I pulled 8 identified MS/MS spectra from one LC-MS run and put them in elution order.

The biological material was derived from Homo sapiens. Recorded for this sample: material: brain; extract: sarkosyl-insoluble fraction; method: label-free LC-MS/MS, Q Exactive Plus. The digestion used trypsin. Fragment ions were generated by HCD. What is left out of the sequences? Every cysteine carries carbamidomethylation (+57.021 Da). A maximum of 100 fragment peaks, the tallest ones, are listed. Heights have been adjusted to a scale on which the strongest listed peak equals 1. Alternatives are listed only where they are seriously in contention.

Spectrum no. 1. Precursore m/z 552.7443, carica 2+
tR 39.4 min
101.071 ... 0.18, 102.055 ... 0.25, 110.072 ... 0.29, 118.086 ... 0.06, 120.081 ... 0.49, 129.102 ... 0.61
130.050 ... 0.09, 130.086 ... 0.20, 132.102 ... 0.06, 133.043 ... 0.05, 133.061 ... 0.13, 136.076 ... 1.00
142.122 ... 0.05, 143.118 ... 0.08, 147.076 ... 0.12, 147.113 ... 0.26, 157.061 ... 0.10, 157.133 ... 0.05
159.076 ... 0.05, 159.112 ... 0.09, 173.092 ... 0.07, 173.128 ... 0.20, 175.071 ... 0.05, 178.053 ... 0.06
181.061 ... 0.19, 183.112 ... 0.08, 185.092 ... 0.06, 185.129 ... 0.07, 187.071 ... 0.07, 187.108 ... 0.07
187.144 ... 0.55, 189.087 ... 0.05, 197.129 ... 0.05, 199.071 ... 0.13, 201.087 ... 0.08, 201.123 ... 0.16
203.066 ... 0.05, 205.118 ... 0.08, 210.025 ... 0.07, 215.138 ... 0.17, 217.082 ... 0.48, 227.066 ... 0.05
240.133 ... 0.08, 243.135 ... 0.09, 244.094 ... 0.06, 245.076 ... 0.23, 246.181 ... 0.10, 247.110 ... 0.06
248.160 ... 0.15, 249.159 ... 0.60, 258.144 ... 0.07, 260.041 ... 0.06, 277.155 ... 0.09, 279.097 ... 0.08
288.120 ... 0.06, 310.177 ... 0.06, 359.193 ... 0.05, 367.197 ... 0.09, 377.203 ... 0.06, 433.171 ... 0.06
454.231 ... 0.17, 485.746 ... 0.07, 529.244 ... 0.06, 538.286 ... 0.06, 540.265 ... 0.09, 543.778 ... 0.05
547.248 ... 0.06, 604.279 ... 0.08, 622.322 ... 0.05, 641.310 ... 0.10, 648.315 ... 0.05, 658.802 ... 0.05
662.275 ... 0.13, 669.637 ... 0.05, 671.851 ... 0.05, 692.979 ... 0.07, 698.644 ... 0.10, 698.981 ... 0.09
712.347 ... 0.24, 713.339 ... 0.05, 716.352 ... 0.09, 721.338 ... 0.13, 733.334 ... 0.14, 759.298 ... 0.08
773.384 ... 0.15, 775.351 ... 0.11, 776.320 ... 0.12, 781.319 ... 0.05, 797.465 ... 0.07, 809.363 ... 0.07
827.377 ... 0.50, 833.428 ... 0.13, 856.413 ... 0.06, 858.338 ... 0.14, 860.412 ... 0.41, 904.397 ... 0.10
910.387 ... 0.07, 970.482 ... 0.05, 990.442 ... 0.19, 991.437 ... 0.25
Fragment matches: imm E 102.055; y(1)-H2O 129.102; y(1)-NH3 130.086; imm Y 136.076; y(1) 147.113; a(2) 217.082; b(2)-H2O 227.066; b(2) 245.076; y(5)²⁺ 277.155; y(2) 310.177; y(3) 367.197; y(4) 454.231; y(6) 716.352; y(7) 773.384; y(8) 860.412
Possible identities:
* DESGYVSGYK (near certain)
Modified residues: none | Theoretical neutral mass: 1103.4771 Da | Precursor error: -2.8 ppm | Intensity explained: 30% | Bond coverage: 8 of 9 | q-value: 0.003

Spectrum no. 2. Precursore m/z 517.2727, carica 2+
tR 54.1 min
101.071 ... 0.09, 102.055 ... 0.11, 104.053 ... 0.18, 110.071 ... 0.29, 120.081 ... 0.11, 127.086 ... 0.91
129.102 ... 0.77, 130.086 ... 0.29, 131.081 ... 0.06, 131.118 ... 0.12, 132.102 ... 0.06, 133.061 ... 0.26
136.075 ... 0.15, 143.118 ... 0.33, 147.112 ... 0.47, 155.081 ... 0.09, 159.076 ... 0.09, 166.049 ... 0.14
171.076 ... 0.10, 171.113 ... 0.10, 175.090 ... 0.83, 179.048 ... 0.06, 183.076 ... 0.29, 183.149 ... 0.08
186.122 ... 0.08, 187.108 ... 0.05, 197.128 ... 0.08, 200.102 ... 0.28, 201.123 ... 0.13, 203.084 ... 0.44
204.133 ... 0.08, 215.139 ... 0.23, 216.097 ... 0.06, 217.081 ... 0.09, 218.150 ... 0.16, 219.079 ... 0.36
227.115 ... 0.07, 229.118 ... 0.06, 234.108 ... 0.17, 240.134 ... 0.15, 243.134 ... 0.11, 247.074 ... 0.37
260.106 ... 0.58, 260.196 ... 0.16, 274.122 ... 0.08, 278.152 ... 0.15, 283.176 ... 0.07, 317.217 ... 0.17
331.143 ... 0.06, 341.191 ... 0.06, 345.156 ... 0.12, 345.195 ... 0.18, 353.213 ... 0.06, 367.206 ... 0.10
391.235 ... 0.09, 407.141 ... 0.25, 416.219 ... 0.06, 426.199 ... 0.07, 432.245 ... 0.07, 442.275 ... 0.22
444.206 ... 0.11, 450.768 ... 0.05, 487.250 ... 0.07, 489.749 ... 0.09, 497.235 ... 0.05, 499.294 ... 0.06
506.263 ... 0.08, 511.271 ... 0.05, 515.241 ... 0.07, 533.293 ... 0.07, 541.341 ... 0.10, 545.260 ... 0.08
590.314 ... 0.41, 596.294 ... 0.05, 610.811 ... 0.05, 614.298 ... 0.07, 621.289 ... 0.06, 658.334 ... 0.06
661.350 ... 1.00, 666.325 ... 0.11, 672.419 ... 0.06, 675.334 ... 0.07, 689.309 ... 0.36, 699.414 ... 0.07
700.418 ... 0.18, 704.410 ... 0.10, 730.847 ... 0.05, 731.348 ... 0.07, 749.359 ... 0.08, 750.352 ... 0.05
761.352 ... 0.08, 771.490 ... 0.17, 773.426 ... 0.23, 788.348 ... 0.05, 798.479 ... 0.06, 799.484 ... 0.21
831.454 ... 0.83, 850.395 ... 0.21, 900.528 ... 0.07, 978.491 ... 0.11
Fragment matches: imm M 104.053; y(1)-H2O 129.102; y(1)-NH3 130.086; y(1) 147.112; a(2) 175.090; y(2)-NH3 201.123; b(2) 203.084; y(2) 218.150; b(3) 260.106; y(3) 317.217; y(4) 432.245; y(5) 533.293; y(6) 590.314; y(7) 661.350; y(9) 831.454
Possible identities:
* AMGIAGTDVAK (near certain)
Modified residues: none | Theoretical neutral mass: 1032.5274 Da | Precursor error: +3.4 ppm | Intensity explained: 37% | Bond coverage: 9 of 10 | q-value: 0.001

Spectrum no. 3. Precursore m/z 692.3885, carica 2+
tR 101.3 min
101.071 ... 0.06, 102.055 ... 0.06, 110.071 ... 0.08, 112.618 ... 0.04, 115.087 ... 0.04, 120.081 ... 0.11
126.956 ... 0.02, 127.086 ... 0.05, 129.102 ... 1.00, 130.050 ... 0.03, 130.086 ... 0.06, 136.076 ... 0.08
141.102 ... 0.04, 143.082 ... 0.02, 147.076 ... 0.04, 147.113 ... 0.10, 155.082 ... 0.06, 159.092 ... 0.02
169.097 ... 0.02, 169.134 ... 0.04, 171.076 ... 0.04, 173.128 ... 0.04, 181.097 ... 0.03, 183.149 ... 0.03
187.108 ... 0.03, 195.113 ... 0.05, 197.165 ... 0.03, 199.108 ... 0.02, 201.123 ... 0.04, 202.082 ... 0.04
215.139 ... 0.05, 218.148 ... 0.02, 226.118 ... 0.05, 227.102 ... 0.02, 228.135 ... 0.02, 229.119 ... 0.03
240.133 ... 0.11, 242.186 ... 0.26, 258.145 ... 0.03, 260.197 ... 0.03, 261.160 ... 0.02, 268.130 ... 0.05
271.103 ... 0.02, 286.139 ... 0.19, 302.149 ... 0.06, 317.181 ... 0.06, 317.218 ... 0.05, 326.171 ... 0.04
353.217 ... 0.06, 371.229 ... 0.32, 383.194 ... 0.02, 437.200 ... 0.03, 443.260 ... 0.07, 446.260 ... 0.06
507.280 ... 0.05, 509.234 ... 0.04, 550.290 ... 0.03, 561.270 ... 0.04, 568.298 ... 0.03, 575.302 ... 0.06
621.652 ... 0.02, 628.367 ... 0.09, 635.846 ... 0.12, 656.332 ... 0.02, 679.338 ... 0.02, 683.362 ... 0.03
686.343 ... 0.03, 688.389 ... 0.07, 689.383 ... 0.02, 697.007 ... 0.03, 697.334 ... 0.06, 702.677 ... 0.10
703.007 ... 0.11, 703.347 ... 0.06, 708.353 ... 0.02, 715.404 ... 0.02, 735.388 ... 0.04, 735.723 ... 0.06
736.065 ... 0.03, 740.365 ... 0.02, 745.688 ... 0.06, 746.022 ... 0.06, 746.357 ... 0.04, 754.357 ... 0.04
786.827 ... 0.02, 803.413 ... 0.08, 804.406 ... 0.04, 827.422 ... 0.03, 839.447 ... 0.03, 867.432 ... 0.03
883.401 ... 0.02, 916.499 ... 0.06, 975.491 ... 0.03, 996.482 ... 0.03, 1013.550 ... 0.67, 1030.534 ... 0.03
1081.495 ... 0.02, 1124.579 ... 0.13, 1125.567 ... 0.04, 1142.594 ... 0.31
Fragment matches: imm E 102.055; y(1)-H2O 129.102; y(1)-NH3 130.086; y(1) 147.113; b(2) 242.186; y(2) 260.197; y(3) 317.218; internal PID 326.171; b(3)-H2O 353.217; b(3) 371.229; y(4) 446.260; y(9)²⁺ 507.280; internal PIDIE 568.298; y(5) 575.302; y(11)²⁺ 635.846; y(6) 688.389; y(7) 803.413; y(8) 916.499; y(9) 1013.550; b(10) 1124.579; y(10)-NH3 1125.567; y(10) 1142.594
Possible identities:
* IKEPIDIEEGIK (near certain)
Modified residues: none | Theoretical neutral mass: 1382.7657 Da | Precursor error: -2.3 ppm | Intensity explained: 52% | Bond coverage: 11 of 11 | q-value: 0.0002

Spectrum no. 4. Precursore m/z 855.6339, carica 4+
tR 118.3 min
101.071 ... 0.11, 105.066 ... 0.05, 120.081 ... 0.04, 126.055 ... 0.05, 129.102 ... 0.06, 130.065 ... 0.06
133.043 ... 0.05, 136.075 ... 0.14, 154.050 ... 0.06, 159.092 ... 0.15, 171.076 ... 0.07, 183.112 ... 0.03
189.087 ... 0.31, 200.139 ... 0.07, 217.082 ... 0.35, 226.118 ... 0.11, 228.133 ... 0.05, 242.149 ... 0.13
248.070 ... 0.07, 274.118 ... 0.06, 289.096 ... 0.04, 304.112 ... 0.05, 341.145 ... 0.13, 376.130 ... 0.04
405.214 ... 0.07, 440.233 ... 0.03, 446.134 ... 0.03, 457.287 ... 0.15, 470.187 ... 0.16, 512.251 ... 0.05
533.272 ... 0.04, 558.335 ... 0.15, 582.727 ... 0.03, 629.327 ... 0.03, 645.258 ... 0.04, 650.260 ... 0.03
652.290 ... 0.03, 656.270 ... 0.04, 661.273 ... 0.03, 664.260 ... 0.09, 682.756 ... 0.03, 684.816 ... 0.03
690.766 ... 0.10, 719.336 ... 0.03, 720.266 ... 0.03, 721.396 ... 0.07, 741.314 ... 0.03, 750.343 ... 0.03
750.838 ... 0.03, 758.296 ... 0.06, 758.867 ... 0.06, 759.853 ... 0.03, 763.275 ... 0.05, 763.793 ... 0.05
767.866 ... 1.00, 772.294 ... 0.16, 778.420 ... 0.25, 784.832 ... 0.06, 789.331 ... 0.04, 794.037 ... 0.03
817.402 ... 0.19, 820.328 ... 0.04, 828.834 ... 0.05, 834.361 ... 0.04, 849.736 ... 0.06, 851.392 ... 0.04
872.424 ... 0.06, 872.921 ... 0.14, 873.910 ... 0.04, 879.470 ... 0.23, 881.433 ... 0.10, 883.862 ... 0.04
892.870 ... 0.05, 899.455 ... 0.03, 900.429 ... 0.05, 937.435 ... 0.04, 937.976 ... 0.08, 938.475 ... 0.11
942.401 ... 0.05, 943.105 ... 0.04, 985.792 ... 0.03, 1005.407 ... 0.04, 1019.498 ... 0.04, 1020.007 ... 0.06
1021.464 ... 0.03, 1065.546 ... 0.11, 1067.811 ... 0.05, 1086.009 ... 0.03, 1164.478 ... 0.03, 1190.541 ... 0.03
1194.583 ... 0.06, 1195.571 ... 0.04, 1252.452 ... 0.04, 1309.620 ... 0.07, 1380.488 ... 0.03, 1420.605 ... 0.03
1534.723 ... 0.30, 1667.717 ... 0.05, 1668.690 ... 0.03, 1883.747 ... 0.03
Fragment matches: imm Q 101.071; y(1)-H2O 129.102; imm C(cam) 133.043; imm Y 136.075; imm W 159.092; a(2) 189.087; internal QV-CO 200.139; b(2) 217.082; internal PQ 226.118; internal QV 228.133; internal LQ 242.149; internal SC 248.070; internal CQ 289.096; b(3) 304.112; internal PQD 341.145; internal SCQ 376.130; internal QYL 405.214; y(8)²⁺ 440.233; b(4)-H2O 446.134; y(4) 457.287; internal PQDE 470.187; y(13)³⁺ 512.251; y(9)²⁺ 533.272; y(5) 558.335; internal PQDEW 656.270; b(11)²⁺ 690.766; y(12)²⁺ 719.336; b(6) 720.266; y(6) 721.396; y(13)-H2O²⁺ 758.867; b(12)-NH3²⁺ 763.793; y(13)²⁺ 767.866; b(12)²⁺ 772.294; y(7) 778.420; y(14)²⁺ 817.402; b(13)-NH3²⁺ 820.328; b(13)²⁺ 828.834; y(15)-H2O²⁺ 872.424; y(15)-NH3²⁺ 872.921; y(8) 879.470; y(15)²⁺ 881.433; b(14)-H2O²⁺ 883.862; b(14)²⁺ 892.870; y(16)²⁺ 937.976; y(16)²⁺ M+1 938.475; b(15)²⁺ 942.401; b(8) 1005.407; y(17)²⁺ 1019.498; y(17)²⁺ M+1 1020.007; y(9) 1065.546; y(26)³⁺ 1067.811; y(10) 1194.583; b(10) 1252.452; y(11) 1309.620; y(13) 1534.723
Possible identities:
* SESCQQERSCQYLQVPQDEWTGYTPRGK at M+2 (near certain)
Modified residues: only the fixed ones | Theoretical neutral mass: 3416.5150 Da | Intensity explained: 77% | Bond coverage: 19 of 27 | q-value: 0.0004

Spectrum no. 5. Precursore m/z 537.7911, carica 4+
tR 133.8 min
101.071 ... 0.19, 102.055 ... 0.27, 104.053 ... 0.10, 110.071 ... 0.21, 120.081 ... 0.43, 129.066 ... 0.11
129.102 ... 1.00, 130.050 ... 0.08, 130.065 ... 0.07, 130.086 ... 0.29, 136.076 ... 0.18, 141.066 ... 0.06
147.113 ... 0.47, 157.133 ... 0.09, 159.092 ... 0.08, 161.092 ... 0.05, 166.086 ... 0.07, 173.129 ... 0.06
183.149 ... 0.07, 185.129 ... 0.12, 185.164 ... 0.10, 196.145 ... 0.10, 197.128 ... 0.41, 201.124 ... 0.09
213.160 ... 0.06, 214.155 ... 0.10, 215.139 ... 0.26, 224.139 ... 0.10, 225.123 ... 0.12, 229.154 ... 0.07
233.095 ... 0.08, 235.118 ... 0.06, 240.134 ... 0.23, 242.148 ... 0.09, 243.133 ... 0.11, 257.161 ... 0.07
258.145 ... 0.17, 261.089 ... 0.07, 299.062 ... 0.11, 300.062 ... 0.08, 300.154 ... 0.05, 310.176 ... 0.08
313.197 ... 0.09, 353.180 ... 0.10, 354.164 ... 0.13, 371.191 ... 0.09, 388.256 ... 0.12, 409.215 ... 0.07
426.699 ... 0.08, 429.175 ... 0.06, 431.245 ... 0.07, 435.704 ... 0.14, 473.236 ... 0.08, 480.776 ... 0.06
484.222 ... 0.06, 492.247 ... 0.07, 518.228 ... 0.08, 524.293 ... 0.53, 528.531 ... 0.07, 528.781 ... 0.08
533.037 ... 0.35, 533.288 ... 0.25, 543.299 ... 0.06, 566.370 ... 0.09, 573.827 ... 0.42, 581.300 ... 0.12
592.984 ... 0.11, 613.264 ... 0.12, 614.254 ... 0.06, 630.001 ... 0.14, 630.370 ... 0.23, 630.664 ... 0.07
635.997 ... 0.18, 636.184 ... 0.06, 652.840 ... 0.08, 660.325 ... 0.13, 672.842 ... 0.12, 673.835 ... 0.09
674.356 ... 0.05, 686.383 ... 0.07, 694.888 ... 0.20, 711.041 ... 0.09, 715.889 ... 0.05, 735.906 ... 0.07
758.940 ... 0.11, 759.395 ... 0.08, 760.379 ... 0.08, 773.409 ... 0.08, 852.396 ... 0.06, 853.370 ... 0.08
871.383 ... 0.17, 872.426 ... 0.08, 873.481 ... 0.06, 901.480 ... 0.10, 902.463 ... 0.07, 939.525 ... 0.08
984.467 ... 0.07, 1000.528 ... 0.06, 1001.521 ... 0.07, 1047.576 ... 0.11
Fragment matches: a(1) 101.071; imm E 102.055; imm M 104.053; y(1)-H2O 129.102; y(1)-NH3 130.086; y(1) 147.113; internal IV-CO 185.164; internal IV 213.160; a(2) 214.155; internal LE-CO 215.139; b(2)-H2O 224.139; b(2)-NH3 225.123; internal EM-CO 233.095; b(2) 242.148; internal LE 243.133; y(2)-H2O 257.161; y(2)-NH3 258.145; internal EM 261.089; b(3)-H2O 353.180; b(3)-NH3 354.164; b(3) 371.191; y(3) 388.256; b(7)-H2O²⁺ 435.704; y(8)²⁺ 480.776; b(4)-H2O 484.222; b(8)-H2O²⁺ 492.247; internal EMEK 518.228; y(9)²⁺ 524.293; precursor-H2O⁴⁺ 533.037; precursor-NH3⁴⁺ 533.288; y(10)²⁺ 573.827; y(15)³⁺ 592.984; b(5)-H2O 613.264; b(5)-NH3 614.254; y(11)²⁺ 630.370; y(16)³⁺ 635.997; y(12)-NH3²⁺ 686.383; y(12)²⁺ 694.888; y(13)²⁺ 758.940; b(7)-NH3 871.383; b(8)-NH3 984.467; y(17)-NH3²⁺ 1001.521; y(9) 1047.576
Possible identities:
* QLEMEKEIVSSTRLDLQK at M+1 (near certain)
Modified residues: none | Theoretical neutral mass: 2146.1304 Da | Intensity explained: 57% | Bond coverage: 10 of 17 | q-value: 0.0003

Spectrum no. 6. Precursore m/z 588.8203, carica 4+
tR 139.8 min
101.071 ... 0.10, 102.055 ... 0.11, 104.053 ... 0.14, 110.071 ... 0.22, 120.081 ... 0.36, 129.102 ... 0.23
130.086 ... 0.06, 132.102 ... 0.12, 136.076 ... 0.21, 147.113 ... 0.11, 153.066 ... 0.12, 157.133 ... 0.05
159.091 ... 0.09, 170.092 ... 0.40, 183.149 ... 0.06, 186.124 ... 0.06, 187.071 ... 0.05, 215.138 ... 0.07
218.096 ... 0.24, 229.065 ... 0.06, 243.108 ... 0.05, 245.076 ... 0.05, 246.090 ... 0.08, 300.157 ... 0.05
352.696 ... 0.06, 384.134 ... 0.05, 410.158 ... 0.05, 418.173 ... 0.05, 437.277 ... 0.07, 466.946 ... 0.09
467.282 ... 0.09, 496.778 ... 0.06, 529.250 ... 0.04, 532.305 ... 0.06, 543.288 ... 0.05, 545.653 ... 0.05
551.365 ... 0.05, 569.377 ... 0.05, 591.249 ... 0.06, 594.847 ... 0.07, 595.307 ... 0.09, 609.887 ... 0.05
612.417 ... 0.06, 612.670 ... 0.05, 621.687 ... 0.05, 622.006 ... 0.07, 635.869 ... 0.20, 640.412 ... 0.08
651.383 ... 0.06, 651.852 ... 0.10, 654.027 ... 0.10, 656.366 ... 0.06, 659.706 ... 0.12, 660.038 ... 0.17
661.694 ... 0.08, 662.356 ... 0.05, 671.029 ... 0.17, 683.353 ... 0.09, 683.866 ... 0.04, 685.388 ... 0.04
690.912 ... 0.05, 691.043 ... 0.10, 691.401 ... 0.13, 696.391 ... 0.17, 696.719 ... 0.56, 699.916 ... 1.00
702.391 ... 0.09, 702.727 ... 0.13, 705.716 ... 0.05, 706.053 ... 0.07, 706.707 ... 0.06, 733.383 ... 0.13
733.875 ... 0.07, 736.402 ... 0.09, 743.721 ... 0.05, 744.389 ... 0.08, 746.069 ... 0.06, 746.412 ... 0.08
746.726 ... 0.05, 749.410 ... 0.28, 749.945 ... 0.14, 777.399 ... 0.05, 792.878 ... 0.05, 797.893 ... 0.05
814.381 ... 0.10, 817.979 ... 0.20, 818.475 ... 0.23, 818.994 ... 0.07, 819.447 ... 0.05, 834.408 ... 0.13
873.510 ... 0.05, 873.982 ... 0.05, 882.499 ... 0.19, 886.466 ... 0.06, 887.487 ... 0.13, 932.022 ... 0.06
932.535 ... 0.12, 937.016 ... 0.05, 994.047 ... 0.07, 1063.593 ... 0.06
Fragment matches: imm Q 101.071; imm E 102.055; imm M 104.053; imm H 110.071; y(1)-H2O 129.102; y(1)-NH3 130.086; y(1) 147.113; a(2) 218.096; b(2)-NH3 229.065; b(2) 246.090; y(7)²⁺ 437.277; y(12)³⁺ 466.946; y(12)³⁺ M+1 467.282; y(14)³⁺ 545.653; y(10)²⁺ 594.847; y(16)³⁺ 621.687; y(11)²⁺ 651.383; y(17)³⁺ 659.706; y(17)³⁺ M+1 660.038; y(12)-H2O²⁺ 690.912; y(12)-NH3²⁺ 691.401; y(12)²⁺ 699.916; y(18)³⁺ 702.391; y(18)³⁺ M+1 702.727; y(19)³⁺ 746.069; y(14)²⁺ 817.979; y(14)²⁺ M+1 818.475; y(15)-NH3²⁺ 873.982; y(15)²⁺ 882.499
Possible identities:
* NMQNVEHVPLSLDRAMRLVK at M+2 (near certain)
Modified residues: none | Theoretical neutral mass: 2349.2409 Da | Intensity explained: 39% | Bond coverage: 11 of 19 | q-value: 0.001

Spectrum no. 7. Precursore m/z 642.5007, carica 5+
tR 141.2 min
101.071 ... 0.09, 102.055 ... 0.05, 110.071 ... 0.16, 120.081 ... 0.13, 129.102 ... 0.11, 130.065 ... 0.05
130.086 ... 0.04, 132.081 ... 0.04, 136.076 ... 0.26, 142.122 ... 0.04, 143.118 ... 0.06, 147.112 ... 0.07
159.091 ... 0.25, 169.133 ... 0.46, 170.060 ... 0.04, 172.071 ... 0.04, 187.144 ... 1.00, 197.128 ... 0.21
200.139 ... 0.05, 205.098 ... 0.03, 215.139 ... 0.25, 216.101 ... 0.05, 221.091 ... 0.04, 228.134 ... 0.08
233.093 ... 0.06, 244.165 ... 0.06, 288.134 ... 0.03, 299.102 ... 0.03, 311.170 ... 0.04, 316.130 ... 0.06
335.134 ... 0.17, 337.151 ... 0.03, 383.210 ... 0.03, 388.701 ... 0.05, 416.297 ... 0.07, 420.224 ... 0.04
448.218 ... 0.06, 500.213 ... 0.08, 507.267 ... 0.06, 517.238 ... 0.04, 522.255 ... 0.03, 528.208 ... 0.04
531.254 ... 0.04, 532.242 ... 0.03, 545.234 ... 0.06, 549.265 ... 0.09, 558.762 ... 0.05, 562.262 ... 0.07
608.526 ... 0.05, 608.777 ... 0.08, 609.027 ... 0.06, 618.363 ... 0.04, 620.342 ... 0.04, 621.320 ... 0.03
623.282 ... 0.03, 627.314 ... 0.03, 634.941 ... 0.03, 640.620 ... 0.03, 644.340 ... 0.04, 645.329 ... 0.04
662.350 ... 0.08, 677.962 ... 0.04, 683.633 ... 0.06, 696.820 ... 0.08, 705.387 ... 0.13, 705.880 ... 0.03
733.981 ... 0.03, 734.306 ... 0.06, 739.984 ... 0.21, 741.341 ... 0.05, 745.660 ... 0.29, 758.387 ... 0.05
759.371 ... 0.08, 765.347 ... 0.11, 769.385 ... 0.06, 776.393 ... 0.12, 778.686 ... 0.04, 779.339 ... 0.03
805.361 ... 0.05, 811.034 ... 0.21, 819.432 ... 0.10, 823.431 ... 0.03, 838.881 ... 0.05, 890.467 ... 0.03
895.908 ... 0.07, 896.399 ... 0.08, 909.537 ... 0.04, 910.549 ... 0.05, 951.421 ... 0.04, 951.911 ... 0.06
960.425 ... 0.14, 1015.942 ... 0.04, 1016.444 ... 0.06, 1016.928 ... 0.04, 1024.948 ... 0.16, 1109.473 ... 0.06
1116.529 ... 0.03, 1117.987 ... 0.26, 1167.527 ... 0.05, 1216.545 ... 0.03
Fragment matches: imm E 102.055; imm H 110.071; imm F 120.081; y(1)-H2O 129.102; y(1)-NH3 130.086; imm Y 136.076; y(1) 147.112; imm W 159.091; internal GN 172.071; a(2) 187.144; b(2)-H2O 197.128; y(3)-NH3²⁺ 200.139; b(2) 215.139; internal YG 221.091; internal NL 228.134; internal WE-CO 288.134; internal NPV 311.170; internal WE 316.130; internal YGN 335.134; internal PVW 383.210; y(3) 416.297; internal IYGN 448.218; b(5)-H2O 531.254; b(5)-NH3 532.242; b(5) 549.265; y(9)²⁺ 558.762; y(5) 618.363; y(10)²⁺ 623.282; y(15)³⁺ 640.620; b(6)-H2O 644.340; b(6)-NH3 645.329; b(6) 662.350; y(16)³⁺ 683.633; y(11)²⁺ 696.820; y(6) 705.387; y(17)³⁺ 745.660; b(7)-H2O 758.387; b(7)-NH3 759.371; y(12)²⁺ 765.347; b(7) 776.393; y(18)³⁺ 778.686; y(19)³⁺ 811.034; y(7) 819.432; y(13)²⁺ 838.881; y(14)²⁺ 895.908; y(15)-H2O²⁺ 951.421; y(15)-NH3²⁺ 951.911; y(15)²⁺ 960.425; y(16)-H2O²⁺ 1015.942; y(16)-NH3²⁺ 1016.444; y(16)²⁺ 1024.948; y(17)-NH3²⁺ 1109.473; y(9) 1116.529; y(17)²⁺ 1117.987; y(18)²⁺ 1167.527
Possible identities:
* TIYGNLNPVWEENFHFECHNSSDRIK at M+2 (near certain)
Modified residues: only the fixed ones | Theoretical neutral mass: 3205.4676 Da | Intensity explained: 69% | Bond coverage: 19 of 25 | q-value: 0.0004

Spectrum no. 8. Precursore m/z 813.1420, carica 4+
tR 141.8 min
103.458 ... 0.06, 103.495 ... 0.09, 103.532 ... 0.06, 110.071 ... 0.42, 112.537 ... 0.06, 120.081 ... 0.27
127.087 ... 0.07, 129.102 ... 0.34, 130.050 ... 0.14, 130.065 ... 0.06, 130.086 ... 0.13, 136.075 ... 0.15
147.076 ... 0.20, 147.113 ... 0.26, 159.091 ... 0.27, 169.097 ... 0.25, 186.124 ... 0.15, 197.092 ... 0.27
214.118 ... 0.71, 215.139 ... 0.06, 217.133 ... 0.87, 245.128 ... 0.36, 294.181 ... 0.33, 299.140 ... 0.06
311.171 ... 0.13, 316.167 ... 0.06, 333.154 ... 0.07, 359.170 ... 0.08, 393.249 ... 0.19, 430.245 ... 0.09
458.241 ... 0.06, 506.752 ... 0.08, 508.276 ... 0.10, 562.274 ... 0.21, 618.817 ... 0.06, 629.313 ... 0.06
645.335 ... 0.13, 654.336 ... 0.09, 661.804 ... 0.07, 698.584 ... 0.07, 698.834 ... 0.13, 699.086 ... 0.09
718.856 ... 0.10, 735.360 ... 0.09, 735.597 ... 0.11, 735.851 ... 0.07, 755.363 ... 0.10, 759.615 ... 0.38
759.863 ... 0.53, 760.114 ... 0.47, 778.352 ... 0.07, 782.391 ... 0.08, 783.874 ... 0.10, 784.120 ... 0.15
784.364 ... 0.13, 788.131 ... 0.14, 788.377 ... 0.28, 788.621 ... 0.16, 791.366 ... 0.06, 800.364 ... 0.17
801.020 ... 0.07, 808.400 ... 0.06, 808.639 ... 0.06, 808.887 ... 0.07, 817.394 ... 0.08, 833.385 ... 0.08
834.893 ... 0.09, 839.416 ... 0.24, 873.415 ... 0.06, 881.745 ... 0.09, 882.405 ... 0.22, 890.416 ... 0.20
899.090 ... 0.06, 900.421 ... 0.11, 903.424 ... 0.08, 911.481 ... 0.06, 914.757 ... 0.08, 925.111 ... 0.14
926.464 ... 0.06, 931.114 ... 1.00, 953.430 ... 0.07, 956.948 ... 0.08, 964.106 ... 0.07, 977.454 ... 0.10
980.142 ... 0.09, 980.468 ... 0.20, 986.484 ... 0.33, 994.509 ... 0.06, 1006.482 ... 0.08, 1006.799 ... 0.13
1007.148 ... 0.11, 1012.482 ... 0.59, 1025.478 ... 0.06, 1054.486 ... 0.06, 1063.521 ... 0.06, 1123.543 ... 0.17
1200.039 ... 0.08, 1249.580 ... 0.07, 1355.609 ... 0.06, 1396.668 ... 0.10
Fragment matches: imm H 110.071; imm F 120.081; y(1)-H2O 129.102; y(1)-NH3 130.086; y(1) 147.113; imm W 159.091; a(2) 186.124; b(2)-NH3 197.092; b(2) 214.118; internal PF-CO 217.133; internal PF 245.128; y(2) 294.181; b(3) 311.171; internal NPF 359.170; y(3) 393.249; a(4) 430.245; b(4) 458.241; y(4) 508.276; y(9)²⁺ 562.274; y(10)²⁺ 618.817; y(5) 645.335; y(11)²⁺ 654.336; y(12)²⁺ 718.856; b(12)²⁺ 735.360; y(25)⁴⁺ 759.615; y(25)⁴⁺ M+1 759.863; y(25)⁴⁺ M+2 760.114; y(6) 782.391; precursor-NH3⁴⁺ 808.639; precursor-NH3⁴⁺ M+1 808.887; y(14)-NH3²⁺ 833.385; y(7) 839.416; y(15)²⁺ 890.416; y(23)³⁺ 931.114; y(8) 986.484; y(25)³⁺ 1012.482; y(9) 1123.543
Possible identities:
* VNPFPKDRWNNTPMDEALHFGHHDVFK at M+1 (very likely)
Modified residues: none | Theoretical neutral mass: 3247.5410 Da | Intensity explained: 62% | Bond coverage: 16 of 26 | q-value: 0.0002